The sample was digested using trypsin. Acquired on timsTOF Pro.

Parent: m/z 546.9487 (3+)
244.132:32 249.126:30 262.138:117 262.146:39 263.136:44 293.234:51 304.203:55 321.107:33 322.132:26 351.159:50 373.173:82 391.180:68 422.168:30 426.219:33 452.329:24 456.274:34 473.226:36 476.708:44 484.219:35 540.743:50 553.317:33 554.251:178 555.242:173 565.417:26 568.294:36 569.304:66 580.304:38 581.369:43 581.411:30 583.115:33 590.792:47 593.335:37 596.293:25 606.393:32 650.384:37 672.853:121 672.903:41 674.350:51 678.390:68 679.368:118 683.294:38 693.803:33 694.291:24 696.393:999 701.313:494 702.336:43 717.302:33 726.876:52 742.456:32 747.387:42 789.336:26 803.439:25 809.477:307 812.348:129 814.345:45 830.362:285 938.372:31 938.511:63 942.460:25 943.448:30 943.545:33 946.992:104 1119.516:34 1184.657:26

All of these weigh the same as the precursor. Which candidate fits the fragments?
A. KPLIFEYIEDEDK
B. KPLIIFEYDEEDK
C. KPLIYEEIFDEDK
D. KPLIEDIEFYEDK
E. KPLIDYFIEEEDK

Select D (KPLIEDIEFYEDK).

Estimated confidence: 0.99
Labelled peaks: y2-18 (244.132), y2 (262.138), y5(2+) (351.159), y3-18 (373.173), y3 (391.180), b4 (452.329), y4 (554.251), PLIED internal (568.294), b5 (581.369), b6-18 (678.390), b6-17 (679.368), y5-18 (683.294), b6 (696.393), y5 (701.313), b7 (809.477), y6-18 (812.348), y6 (830.362), b8 (938.511), y7 (943.448)